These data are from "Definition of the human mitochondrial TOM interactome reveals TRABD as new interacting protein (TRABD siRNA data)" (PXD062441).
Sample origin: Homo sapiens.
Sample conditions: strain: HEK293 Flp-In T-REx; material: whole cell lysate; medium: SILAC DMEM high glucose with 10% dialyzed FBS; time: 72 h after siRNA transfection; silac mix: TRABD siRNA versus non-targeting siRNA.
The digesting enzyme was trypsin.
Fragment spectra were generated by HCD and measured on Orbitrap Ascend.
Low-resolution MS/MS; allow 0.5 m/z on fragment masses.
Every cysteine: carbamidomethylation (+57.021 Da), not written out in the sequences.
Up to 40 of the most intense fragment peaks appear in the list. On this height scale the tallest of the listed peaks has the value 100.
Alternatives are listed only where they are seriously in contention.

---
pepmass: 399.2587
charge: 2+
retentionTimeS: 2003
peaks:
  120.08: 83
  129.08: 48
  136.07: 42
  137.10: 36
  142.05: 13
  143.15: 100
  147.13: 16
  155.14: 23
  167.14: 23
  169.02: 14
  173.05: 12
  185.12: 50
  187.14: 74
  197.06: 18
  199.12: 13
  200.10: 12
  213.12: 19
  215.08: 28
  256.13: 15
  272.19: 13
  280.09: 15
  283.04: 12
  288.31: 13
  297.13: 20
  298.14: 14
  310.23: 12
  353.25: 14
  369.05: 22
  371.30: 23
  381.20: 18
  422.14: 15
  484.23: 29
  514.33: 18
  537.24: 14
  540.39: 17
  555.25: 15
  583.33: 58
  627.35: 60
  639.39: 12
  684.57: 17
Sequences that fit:
1) TLVLVSR[Label:13C(6)15N(4)]	high
PTMs: a heavy SILAC label on R7
Calculated mass: 796.5046 Da
Mass error: -2.2 ppm
Matched intensity: 30%
Source protein: Myotubularin-related protein 5 (SBF1, O95248)
Residues: 133-139
Explained peaks:
| m/z | ion |
|---|---|
| 185.12 | y1 |
| 272.19 | y2 |
| 371.30 | y3 |
| 484.23 | y4 |
| 583.33 | y5 |
| 215.08 | b2 |
| 167.14 | y1-H2O |
| 197.06 | b2-H2O |
| 187.14 | a2 |